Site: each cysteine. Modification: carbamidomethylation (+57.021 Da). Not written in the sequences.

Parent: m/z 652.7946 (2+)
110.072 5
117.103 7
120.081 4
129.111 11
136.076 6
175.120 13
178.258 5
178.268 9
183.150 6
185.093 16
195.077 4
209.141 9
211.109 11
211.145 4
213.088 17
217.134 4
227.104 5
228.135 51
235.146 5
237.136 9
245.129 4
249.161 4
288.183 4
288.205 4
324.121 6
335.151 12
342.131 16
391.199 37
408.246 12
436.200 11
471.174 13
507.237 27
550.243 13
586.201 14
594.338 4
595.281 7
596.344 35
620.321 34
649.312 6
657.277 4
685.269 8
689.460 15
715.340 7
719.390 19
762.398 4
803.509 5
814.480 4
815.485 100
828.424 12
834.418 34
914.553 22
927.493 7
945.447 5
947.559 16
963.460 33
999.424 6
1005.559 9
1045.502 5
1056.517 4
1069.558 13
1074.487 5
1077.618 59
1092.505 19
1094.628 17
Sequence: DPEEDVLATCR
Match probability: 0.99
Modifications: only the fixed ones | Calculated monoisotopic mass: 1303.5714 Da | Precursor error: +2.5 ppm | Explained intensity: 35% | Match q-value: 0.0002 | Source protein: Probable oxidoreductase protein, aldo/keto reductase family (RHE_CH00266, Q2KDJ7) | Protein's organism: Rhizobium etli | Residues the ladder does not order: none
Identified fragments:
175.120  y1 +R
335.151  y2 +C
436.200  y3 +T
507.237  y4 +A
620.321  y5 +L
719.390  y6 +V
834.418  y7 +D
963.460  y8 +E
1092.505  y9 +E
595.281  y10 2+ +P
213.088  b2 +DP
342.131  b3 +E
471.174  b4 +E
586.201  b5 +D
685.269  b6 +V
945.447  y8-H2O
1074.487  y9-H2O
195.077  b2-H2O
324.121  b3-H2O
185.093  a2
657.277  a6

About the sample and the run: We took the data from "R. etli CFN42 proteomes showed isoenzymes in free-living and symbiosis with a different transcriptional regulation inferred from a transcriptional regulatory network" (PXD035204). Organism(s): Rhizobium etli CFN 42. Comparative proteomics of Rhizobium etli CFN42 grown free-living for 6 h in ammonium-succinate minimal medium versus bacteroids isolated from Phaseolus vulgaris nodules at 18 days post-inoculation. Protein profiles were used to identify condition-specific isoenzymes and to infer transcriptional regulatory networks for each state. Sample details: strain: CFN42; material: bacteroids from root nodules; setting: symbiosis with Phaseolus vulgaris; time: 18 days post-inoculation. Digest: trypsin. Spectra from LTQ, fragmentation method HCD.